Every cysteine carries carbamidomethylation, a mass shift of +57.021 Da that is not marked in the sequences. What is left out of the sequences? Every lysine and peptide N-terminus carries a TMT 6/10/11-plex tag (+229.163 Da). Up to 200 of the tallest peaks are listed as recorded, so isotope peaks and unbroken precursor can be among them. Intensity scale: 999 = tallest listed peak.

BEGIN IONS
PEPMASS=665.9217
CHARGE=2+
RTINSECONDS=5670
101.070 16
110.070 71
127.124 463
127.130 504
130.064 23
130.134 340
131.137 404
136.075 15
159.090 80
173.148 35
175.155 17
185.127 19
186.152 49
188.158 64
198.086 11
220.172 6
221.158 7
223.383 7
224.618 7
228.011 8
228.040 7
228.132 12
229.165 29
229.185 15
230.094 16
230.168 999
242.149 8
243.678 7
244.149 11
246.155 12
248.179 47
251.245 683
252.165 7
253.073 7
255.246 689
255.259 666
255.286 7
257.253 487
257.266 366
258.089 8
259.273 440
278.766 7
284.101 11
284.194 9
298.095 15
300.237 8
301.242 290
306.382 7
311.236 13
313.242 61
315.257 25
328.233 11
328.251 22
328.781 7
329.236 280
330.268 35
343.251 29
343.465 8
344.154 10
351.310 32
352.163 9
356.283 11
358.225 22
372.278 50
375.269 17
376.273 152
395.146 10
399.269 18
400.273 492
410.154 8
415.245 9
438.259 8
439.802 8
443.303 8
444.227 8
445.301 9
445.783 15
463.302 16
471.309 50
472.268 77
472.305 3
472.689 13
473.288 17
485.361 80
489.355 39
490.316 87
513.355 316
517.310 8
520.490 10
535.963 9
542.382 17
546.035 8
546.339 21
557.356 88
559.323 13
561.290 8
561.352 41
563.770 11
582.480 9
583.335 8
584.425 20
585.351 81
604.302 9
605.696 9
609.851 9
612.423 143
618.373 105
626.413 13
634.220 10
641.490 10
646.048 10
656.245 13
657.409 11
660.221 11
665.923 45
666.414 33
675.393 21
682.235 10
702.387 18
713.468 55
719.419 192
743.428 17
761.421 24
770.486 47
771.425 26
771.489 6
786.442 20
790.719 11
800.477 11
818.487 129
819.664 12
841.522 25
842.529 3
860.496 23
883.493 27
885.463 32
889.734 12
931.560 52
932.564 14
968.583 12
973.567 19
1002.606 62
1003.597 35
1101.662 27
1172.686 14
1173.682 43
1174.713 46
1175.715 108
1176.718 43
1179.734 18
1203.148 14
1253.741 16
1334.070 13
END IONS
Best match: VAIVTGANK
P(correct): 99%
PTMs: only the fixed ones
Molecular formula: C54[13C]8H109N13[15N]2O16
Calculated monoisotopic mass: 1329.8386 Da
Intensity explained: 49%
Bonds covered: 8 of 8
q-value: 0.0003
Neutral mass: 1329.829 Da
Stretches of unproven order: none
Peak labels:
376.273 y1
490.316 y2
561.352 y3
618.373 y4
719.419 y5
818.487 y6
1002.606 y8
329.236 b1
400.273 b2
513.355 b3
612.423 b4
713.468 b5
770.486 b6
841.522 b7
472.305 y2-H2O
473.288 y2-NH3
702.387 y5-NH3
800.477 y6-H2O
301.242 a1
372.278 a2
485.361 a3
584.425 a4
657.409 precursor-NH3++
665.923 precursor++
284.194 int(AIV)
344.154 int(TGAN)
230.168 tag ion
127.124 reporter ion
127.130 reporter ion
130.134 reporter ion
131.137 reporter ion
771.489 b6 isotope
842.529 b7 isotope
Further peaks fit a co-eluting peptide: QGGIWNTQPCHIK, charge 3, m/z 666.36; its peaks: b2 415.245, b3 472.268, y2 489.355, b4 585.351, y3 626.413, b5 771.425, y4 786.442, y5 883.493

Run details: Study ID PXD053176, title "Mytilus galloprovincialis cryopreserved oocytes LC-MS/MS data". Organism: Mytilus galloprovincialis. Sample details: material: oocytes; multiplexed conditions: seawater control, DMSO 1.5 M, ethylene glycol 1.5 M, each cryoprotectant with flash freezing or monitored slow freezing; fraction: 7. Protease used: trypsin. MS instrument: LTQ Orbitrap Elite.